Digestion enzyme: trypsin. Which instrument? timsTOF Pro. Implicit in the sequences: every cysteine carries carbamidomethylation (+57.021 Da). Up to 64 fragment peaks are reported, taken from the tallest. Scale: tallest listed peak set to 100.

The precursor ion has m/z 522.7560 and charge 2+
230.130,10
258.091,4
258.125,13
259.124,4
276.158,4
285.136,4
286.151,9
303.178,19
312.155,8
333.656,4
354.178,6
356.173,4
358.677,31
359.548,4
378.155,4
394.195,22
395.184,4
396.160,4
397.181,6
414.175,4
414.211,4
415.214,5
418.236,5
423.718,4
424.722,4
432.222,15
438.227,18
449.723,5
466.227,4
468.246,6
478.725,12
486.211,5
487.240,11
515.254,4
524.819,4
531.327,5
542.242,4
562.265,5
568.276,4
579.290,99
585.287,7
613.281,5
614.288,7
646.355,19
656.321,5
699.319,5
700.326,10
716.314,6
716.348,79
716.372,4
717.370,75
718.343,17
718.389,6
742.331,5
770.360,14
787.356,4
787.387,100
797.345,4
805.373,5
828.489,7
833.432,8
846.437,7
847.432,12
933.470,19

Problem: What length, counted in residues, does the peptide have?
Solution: It has 8 residues.

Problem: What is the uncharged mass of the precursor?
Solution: 1043.497 Da, from (m/z − 1.00728) × 2.

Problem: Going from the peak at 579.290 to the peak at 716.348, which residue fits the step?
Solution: Taking the difference yields 137.058, in agreement with histidine (H), residue mass 137.059.

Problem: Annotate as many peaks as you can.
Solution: {"y2 +QR": 303.178, "y3 +E": 432.222, "y4 +F": 579.290, "y5 +H": 716.348, "y5²⁺": 358.677, "y6 +A": 787.387, "y6²⁺": 394.195, "y7²⁺ +W": 487.240, "b2 +AW": 258.125, "b4 +AH": 466.227, "b5 +F": 613.281, "b6 +E": 742.331, "y2-NH3": 286.151, "y3-H2O": 414.211, "y4-NH3": 562.265, "y5-NH3": 699.319, "y6-NH3": 770.360, "y7-NH3²⁺": 478.725, "a2": 230.130, "a4": 438.227, "internal HF": 285.136, "internal AHF": 356.173, "internal WAH": 395.184, "internal HFE": 414.175}

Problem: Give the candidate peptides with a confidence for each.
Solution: {"AWAHFEQR": 0.99}

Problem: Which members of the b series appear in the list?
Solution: b2, b4, b5 and b6.

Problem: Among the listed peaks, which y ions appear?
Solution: y2, y3, y4, y5, y6 and y7.

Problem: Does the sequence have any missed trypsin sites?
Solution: The peptide contains none.